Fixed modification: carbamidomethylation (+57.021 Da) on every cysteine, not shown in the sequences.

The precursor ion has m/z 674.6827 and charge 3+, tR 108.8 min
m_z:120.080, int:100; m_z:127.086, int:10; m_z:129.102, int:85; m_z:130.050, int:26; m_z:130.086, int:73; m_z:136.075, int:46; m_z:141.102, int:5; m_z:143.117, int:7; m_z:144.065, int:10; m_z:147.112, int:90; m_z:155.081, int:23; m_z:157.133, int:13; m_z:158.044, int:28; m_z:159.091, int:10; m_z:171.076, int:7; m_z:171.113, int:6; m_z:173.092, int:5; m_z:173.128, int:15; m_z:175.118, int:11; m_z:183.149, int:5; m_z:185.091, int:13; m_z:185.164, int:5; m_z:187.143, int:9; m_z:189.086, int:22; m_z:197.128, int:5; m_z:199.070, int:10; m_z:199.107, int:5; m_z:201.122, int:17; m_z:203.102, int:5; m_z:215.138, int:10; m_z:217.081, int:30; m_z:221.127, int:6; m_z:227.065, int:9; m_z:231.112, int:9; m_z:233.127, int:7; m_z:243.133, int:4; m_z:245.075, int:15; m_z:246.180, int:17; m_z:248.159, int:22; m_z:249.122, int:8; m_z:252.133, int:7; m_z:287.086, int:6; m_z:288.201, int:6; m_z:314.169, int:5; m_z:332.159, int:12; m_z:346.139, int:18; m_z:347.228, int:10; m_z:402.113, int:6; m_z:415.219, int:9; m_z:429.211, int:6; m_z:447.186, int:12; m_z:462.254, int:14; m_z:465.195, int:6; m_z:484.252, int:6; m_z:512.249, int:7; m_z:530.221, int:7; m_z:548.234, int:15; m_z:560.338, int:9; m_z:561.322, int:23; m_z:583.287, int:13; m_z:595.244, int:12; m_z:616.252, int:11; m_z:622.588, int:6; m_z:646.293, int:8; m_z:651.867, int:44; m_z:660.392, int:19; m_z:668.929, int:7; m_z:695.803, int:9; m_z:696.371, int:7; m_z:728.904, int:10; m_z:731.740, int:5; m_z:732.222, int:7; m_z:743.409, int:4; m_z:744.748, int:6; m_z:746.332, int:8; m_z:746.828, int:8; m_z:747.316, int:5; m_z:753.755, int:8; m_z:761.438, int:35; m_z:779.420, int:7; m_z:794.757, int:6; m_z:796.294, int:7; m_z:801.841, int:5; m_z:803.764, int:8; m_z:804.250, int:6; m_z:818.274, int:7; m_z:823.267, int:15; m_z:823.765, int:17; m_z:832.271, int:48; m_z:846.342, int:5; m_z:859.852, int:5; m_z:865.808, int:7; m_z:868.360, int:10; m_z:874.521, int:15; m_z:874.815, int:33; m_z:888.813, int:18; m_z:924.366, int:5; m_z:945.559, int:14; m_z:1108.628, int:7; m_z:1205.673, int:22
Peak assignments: y1 +K = 147.112 | y2 +T = 248.159 | y3 +V = 347.228 | y4 +D = 462.254 | y5 +V = 561.322 | y6 +V = 660.392 | y7 +T = 761.438 | y8 +L = 874.521 | y9 +A = 945.559 | y10 +Y = 1108.628 | y11 +P = 1205.673 | y12 2+ +P = 651.867 | y14 2+ +PG = 728.904 | y15 2+ +T = 779.420 | b2 +DT = 217.081 | b4 +FT = 465.195 | y1-H2O = 129.102 | y1-NH3 = 130.086 | b2-H2O = 199.070 | b3-H2O = 346.139 | b4-H2O = 447.186 | b5-H2O = 548.234 | a2 = 189.086 | int PG-CO = 127.086 | int PG = 155.081 | int TP-CO = 171.113 | int TV-CO = 173.128 | int TT-H2O = 185.091 | int LT-CO = 187.143 | int LT-H2O = 197.128 | int TP = 199.107 | int TV = 201.122 | int TT = 203.102 | int LT = 215.138 | int TF-CO = 221.127 | int TF-H2O = 231.112 | int TF = 249.122 | int PGP = 252.133 | int VVD = 314.169 | int PYA = 332.159 | int TVVD = 415.219 | int PPYA = 429.211 | int PGPPY = 512.249 | int PGPPYA = 583.287 | Imm-F = 120.080 | Imm-Y = 136.075
Possible peptides:
* DTFTTPGPPYALTVVDVTK - very high
Mods: none; Calculated mass: 2021.0357 Da; Share of listed intensity explained: 64%; Cleavages seen: 15 of 18; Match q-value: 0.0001; Protein: Titin (Ttn, A2ASS6); Order not shown by the fragments: D1-T2, F3-T4, P6-G7

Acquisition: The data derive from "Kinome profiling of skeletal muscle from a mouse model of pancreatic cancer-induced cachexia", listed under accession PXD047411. Taxonomy: Mus musculus. Conditions of this sample: strain: C57BL/6J; material: quadriceps muscle; extract: multiplexed kinase inhibitor bead enrichment. Protease used: trypsin. Precursors were fragmented using HCD; instrument: Q Exactive HF.